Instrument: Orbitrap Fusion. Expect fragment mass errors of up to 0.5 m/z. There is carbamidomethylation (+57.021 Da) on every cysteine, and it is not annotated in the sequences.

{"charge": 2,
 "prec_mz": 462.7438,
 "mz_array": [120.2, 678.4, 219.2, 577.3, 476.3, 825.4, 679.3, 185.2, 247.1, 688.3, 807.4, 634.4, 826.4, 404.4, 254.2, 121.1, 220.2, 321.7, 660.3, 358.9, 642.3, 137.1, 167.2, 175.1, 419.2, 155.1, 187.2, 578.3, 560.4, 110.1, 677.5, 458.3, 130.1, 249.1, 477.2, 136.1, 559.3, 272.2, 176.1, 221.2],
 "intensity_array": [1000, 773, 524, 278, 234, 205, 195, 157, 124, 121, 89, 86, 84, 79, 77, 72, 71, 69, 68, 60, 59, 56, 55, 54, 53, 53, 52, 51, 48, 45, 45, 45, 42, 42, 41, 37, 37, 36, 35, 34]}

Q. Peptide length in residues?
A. Residue count: 8.

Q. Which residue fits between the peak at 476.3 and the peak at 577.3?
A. A gap of 101.0 fits threonine (T), residue mass 101.0.

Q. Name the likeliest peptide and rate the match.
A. VFTTGFSR(+10)
Chance of being right: 99%

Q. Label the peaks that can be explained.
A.
- 120.2: F immonium
- 167.2: y1-H2O
- 185.2: y1
- 219.2: a2
- 247.1: b2
- 254.2: y2-H2O
- 272.2: y2
- 419.2: y3
- 458.3: y4-H2O
- 476.3: y4
- 477.2: y4+i
- 559.3: y5-H2O
- 577.3: y5
- 578.3: y5+i
- 660.3: y6-H2O
- 678.4: y6
- 679.3: y6+i
- 807.4: y7-H2O
- 825.4: y7
- 826.4: y7+i

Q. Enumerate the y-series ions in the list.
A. y1, y2, y3, y4, y5, y6 and y7.

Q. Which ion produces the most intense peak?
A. The peak at m/z 120.2 is F immonium: the immonium ion of phenylalanine.

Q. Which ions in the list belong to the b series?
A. b2.

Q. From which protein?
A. Coronin-1C (CORO1C, Q9ULV4), residues 232 to 239 (not unique: other genes encoding it, 1).